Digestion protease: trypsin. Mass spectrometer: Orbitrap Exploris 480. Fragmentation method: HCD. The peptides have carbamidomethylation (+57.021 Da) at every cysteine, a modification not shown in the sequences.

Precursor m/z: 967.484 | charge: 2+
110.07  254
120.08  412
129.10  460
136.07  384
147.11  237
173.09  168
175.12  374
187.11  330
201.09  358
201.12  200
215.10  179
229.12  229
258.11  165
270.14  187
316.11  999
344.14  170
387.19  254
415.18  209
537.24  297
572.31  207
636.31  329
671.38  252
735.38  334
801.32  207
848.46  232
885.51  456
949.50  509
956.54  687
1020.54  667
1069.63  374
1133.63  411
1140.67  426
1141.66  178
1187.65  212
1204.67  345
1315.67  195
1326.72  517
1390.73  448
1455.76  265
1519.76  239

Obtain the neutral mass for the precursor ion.
First m/z − 1.00728, then × 2: 1932.953 Da.

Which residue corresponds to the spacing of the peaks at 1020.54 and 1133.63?
The observed gap, 113.09, agrees with the residue mass of leucine or isoleucine (L/I), 113.08.

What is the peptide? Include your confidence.
AEDVEGEALATLVVNTM(+15.99)R (99%)

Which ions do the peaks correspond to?
316.11 is b3 | 956.54 is y9-64 | 1020.54 is y9 | 1326.72 is y13-64 | 949.50 is y8 | 885.51 is y8-64 | 1390.73 is y13 | 1140.67 is y11-64 | 1133.63 is y10 | 1069.63 is y10-64 | 175.12 is y1 | 201.09 is b2 | 1204.67 is y11 | 735.38 is y6 | 187.11 is int DV-28 | 636.31 is y5 | 537.24 is y4 | 1455.76 is y14-64 | 671.38 is y6-64 | 1519.76 is y14 | 848.46 is y7 | 229.12 is int VE | 415.18 is b4 | 572.31 is y5-64 | 801.32 is b8 | 201.12 is int VE-28 | 215.10 is int DV | 344.14 is int EDV | 173.09 is a2 | 258.11 is int GEA

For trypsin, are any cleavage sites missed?
Zero missed sites.